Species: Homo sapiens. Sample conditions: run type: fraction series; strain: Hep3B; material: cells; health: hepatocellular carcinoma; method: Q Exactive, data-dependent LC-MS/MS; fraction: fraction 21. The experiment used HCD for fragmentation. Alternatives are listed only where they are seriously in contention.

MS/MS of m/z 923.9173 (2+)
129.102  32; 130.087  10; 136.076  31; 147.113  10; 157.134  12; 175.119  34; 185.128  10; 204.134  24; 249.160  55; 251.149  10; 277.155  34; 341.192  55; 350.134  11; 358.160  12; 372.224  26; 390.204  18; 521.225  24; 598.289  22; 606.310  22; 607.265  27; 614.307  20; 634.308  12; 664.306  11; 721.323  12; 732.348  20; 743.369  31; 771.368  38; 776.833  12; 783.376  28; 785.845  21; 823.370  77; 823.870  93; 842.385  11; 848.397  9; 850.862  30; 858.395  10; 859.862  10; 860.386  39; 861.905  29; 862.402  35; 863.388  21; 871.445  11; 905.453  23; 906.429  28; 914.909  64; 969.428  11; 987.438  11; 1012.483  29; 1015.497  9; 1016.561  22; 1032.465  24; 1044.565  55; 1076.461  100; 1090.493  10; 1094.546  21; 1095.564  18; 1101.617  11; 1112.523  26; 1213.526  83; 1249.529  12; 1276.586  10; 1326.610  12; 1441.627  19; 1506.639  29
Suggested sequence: YLEDLHSEFDEQHGK
Match probability: 99%
Chemical formula: C81H115N21O29 | Backbone bonds with an ion: 12 of 14 | Source protein: Vesicle-trafficking protein SEC22b (SEC22B, O75396) | Location: 87-101 | Organism: Homo sapiens | Observed mass: 1845.820 Da | Residues the ladder does not order: F9-D10, E11-Q12
Peaks accounted for: [(1076.461, "y9"), (1213.526, "y10"), (914.909, "parent-H2O++"), (249.160, "a2"), (341.192, "y3"), (860.386, "y7"), (771.368, "b6"), (277.155, "b2"), (129.102, "y1-H2O"), (743.369, "a6"), (136.076, "imm Y"), (850.862, "b14++"), (1506.639, "b12"), (607.265, "y10++"), (204.134, "y2"), (521.225, "b4"), (598.289, "y5"), (606.310, "a5"), (785.845, "y13++"), (1441.627, "y12"), (358.160, "int LED"), (1249.529, "b10"), (1326.610, "y11"), (776.833, "y13-H2O++"), (721.323, "y12++"), (634.308, "b5"), (842.385, "y14++"), (987.438, "b8"), (969.428, "b8-H2O"), (251.149, "int LH"), (130.087, "y1-NH3"), (858.395, "b7"), (147.113, "y1")]